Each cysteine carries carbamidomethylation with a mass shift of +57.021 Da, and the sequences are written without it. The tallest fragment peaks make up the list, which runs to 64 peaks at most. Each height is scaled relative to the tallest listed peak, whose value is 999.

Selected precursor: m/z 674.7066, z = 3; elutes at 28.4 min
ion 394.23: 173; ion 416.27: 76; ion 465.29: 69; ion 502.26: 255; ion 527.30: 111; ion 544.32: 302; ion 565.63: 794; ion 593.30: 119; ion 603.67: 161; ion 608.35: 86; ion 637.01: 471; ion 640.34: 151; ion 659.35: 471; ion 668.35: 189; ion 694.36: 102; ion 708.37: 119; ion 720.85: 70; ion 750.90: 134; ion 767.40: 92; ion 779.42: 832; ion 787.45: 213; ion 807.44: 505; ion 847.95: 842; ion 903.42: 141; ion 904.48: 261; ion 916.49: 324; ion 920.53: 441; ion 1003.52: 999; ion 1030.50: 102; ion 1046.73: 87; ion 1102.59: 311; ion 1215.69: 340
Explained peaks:
394.23	y7(2+)
502.26	y9(2+)
527.30	y5-NH3
544.32	y5
565.63	y16(3+)
608.35	y11(2+)
637.01	y18(3+)
659.35	y6
708.37	b7
750.90	y14(2+)
779.42	y15(2+)
787.45	y7
807.44	b8
847.95	y16(2+)
916.49	y8
920.53	b9
1003.52	y9
1102.59	y10
1215.69	y11
Call: ITLHGDAVLVSEKDQAAVR (confident, 99%)
Molecular formula: C87H148N26O29
Calculated monoisotopic mass: 2021.0906 Da
Precursor mass error: +3.7 ppm
Neutral mass: 2021.098 Da

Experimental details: Sample source (organism): Arabidopsis thaliana. Proteins were subjected to digestion with trypsin. Recorded on Q Exactive.